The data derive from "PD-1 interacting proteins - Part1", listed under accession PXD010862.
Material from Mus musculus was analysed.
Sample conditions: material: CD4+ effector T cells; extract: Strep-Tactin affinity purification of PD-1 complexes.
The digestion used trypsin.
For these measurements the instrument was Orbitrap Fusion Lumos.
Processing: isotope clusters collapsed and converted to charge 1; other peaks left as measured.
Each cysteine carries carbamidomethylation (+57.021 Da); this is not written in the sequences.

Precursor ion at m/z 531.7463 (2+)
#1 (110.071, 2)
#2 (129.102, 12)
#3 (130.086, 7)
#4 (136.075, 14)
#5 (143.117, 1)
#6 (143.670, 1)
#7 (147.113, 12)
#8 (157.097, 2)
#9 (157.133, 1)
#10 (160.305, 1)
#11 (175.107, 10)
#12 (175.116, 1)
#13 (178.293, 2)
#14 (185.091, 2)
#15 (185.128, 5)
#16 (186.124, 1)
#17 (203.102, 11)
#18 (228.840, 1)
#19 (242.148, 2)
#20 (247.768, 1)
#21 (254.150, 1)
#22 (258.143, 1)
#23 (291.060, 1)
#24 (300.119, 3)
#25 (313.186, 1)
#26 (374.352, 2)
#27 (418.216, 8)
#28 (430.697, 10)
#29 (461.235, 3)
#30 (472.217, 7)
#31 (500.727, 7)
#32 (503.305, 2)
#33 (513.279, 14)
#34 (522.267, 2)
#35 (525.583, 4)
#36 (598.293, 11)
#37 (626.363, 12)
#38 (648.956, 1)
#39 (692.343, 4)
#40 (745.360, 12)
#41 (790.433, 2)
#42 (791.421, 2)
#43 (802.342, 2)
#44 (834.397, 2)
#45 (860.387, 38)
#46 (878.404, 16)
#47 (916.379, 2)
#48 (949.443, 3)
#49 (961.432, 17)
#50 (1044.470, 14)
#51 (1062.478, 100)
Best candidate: TTDFHNAEK (almost certain)
Elemental formula: C45H67N13O17 | Calculated mass: 1061.4778 Da | Explained intensity: 66% | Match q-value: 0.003 | Precursor neutral mass: 1061.478 Da | Specificity: one end was not made by the enzyme | Order not fixed by the main ion series: N6-E8
Explained peaks: 110.07 imm. H; 129.10 y1-H2O; 130.09 y1-NH3; 147.11 y1; 175.11 a2; 185.09 b2-H2O; 203.10 b2; 258.14 y2-H2O; 300.12 b3-H2O; 430.70 y7++; 461.24 y4; 472.22 y8-H2O++; 598.29 y5; 745.36 y6; 860.39 y7; 916.38 b8; 961.43 y8; 1062.48 p